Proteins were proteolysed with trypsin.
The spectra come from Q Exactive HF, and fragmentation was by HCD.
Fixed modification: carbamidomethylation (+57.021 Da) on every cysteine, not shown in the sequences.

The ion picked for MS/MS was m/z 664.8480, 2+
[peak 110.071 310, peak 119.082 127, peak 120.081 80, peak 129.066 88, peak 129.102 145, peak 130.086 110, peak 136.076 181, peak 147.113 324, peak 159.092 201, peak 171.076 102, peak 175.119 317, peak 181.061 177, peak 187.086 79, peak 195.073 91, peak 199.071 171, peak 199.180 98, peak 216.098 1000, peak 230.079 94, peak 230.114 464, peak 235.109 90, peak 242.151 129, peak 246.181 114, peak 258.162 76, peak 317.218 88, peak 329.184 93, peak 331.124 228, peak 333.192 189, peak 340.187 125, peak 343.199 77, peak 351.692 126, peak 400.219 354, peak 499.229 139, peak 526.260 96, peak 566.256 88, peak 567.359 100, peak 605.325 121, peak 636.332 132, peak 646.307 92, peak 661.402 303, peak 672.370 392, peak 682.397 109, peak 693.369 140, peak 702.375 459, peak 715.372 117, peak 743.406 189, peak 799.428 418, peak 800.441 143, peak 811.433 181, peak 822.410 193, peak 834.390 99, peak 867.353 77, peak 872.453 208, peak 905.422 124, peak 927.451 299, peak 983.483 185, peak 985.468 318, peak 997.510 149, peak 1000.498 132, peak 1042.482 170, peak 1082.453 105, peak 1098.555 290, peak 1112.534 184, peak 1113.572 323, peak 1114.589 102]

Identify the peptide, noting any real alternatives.
1. SQLQEAPLEWK - 0.99

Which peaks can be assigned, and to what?
129.102: y1-H2O | 130.086: y1-NH3 | 147.113: y1 | 159.092: imm W | 199.071: b2-NH3 | 216.098: b2 | 329.184: b3 | 333.192: y2 | 340.187: internal PLE | 672.370: y5 | 743.406: y6 | 872.453: y7 | 983.483: y8-NH3 | 1000.498: y8 | 1113.572: y9

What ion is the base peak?
Ion b2 is the peak at m/z 216.098: the first 2 residues (SQ), charge 1+.

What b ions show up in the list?
b2 and b3.